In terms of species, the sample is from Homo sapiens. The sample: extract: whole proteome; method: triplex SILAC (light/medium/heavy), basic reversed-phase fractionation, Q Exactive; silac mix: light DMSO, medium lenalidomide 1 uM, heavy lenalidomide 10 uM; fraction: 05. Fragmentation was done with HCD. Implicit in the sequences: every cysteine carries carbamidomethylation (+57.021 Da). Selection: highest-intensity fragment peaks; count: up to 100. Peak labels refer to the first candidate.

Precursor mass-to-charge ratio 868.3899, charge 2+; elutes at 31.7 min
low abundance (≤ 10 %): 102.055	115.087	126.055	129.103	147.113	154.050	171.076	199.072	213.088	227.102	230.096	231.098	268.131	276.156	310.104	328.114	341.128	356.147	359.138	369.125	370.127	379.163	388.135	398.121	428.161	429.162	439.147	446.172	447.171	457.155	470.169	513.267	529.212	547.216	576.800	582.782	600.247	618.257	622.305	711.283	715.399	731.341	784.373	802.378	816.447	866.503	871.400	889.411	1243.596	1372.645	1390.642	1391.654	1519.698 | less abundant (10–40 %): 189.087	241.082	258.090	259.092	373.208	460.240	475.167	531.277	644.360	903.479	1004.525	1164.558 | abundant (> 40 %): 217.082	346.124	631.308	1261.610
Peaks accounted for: 147.11 [y1 +K] | 276.16 [y2 +E] | 373.21 [y3 +P] | 460.24 [y4 +S] | 531.28 [y5 +A] | 644.36 [y6 +I] | 715.40 [y7 +A] | 816.45 [y8 +T] | 903.48 [y9 +S] | 1004.53 [y10 +T] | 1164.56 [y11 +C] | 582.78 [y11 2+] | 1261.61 [y12 +P] | 631.31 [y12 2+] | 1390.64 [y13 +E] | 1519.70 [y14 +E] | 217.08 [b2 +SE] | 346.12 [b3 +E] | 475.17 [b4 +E] | 129.10 [y1-H2O] | 513.27 [y5-H2O] | 1243.60 [y12-H2O] | 622.31 [y12-H2O 2+] | 1372.65 [y13-H2O] | 199.07 [b2-H2O] | 328.11 [b3-H2O] | 457.16 [b4-H2O] | 189.09 [a2] | 447.17 [a4] | 227.10 [internal EP] | 230.10 [internal PC-CO] | 231.10 [internal EE-CO] | 241.08 [internal EE-H2O] | 258.09 [internal PC] | 259.09 [internal EE] | 341.13 [internal PCT-H2O] | 356.15 [internal EEP] | 359.14 [internal PCT] | 370.13 [internal EEE-H2O] | 388.14 [internal EEE] | 446.17 [internal PCTS] | 547.22 [internal PCTST] | 618.26 [internal PCTSTA] | 102.06 [Imm-E] | 1391.65 [y13 isotope]
Interpretation: SEEEPCTSTAIASPEK
Conf.: 99%
Chemical formula: C70H114N18O31S
Mass error: +2.0 ppm
Share of listed intensity explained: 91%
Source protein: Nucleolar protein 58 (NOP58, Q9Y2X3)
Residues whose order the peaks leave open: S1-E2